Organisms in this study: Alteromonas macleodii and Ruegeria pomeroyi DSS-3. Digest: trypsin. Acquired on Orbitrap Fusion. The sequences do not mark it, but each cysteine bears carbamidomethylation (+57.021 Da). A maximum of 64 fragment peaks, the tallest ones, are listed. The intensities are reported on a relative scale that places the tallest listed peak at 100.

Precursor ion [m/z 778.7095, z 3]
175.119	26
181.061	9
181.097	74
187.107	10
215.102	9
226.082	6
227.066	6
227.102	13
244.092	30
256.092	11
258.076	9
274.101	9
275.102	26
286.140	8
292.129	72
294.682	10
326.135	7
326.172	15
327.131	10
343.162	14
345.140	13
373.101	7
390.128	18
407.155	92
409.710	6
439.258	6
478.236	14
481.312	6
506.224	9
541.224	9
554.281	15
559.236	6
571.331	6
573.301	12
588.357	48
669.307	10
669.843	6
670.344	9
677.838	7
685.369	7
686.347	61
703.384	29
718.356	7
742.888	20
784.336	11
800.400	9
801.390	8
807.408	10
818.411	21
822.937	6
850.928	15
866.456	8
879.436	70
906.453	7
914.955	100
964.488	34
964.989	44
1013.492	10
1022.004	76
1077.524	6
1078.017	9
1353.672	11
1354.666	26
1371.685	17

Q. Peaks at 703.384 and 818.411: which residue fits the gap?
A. The step is 115.027; aspartate (D) has residue mass 115.027 and matches it.

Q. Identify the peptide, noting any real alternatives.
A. YQDVAGSEIPEVIDDDGTRVR (0.99)

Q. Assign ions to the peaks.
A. 175.119 -> y1; 588.357 -> y5; 294.682 -> y5^2; 703.384 -> y6; 818.411 -> y7; 409.710 -> y7^2; 573.301 -> y10^2; 1371.685 -> y12; 686.347 -> y12^2; 742.888 -> y13^2; 807.408 -> y14^2; 850.928 -> y15^2; 879.436 -> y16^2; 914.955 -> y17^2; 964.488 -> y18^2; 1022.004 -> y19^2; 292.129 -> b2; 407.155 -> b3; 506.224 -> b4; 571.331 -> y5-NH3; 685.369 -> y6-H2O; 800.400 -> y7-H2O; 801.390 -> y7-NH3; 1353.672 -> y12-H2O; 1354.666 -> y12-NH3; 677.838 -> y12-NH3^2; 1013.492 -> y19-NH3^2; 1077.524 -> y20-NH3^2; 275.102 -> b2-NH3; 390.128 -> b3-NH3; 187.107 -> internal-DV-CO; 215.102 -> internal-DV; 227.102 -> internal-PE; 244.092 -> internal-QD; 256.092 -> internal-GSE-H2O; 274.101 -> internal-GSE; 286.140 -> internal-DVA; 326.172 -> internal-PEV; 343.162 -> internal-QDV; 345.140 -> internal-AGSE; 439.258 -> internal-IPEV; 554.281 -> internal-PEVID; 669.307 -> internal-PEVIDD; 964.989 -> y18^2 iso1; 1078.017 -> y20-NH3^2 iso1

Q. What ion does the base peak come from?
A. m/z 914.955 is labelled y17^2, which refers to the last 17 residues (AGSEIPEVIDDDGTRVR), charge 2+.